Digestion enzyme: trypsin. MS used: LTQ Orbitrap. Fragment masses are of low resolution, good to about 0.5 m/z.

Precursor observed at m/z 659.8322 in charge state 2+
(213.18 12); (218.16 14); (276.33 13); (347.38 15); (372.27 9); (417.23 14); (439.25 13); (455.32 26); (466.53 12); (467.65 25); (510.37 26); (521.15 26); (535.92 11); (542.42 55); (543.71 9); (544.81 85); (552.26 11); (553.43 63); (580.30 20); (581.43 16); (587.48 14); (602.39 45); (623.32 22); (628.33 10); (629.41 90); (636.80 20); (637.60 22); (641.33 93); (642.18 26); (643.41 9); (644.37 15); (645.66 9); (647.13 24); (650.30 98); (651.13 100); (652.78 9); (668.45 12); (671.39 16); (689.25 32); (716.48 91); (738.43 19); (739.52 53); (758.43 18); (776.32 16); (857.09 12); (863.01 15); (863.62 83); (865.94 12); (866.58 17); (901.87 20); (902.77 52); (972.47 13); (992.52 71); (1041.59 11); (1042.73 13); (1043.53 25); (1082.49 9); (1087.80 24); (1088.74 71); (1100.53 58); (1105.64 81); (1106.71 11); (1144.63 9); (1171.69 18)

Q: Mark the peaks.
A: 466.53: y4; 668.45: y6 +SD; 739.52: y7 +A; 902.77: y8 +Y; 1088.74: y9 +W; 544.81: y9(2+); 417.23: b3 +VMW; 580.30: b4 +Y; 738.43: b6 +AS; 213.18: b2-H2O; 552.26: a4; 651.13: parent-H2O(2+)

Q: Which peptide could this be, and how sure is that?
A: VMWYASDLATR(+6.02)
Match probability: 0.99

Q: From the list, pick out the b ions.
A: b3, b4 and b6.

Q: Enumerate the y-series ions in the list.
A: y4, y6, y7, y8 and y9.

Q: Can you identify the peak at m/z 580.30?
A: Peak m/z 580.30 -> b4: the first 4 residues (VMWY), charge 1+.

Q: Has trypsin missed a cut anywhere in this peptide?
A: The peptide contains none.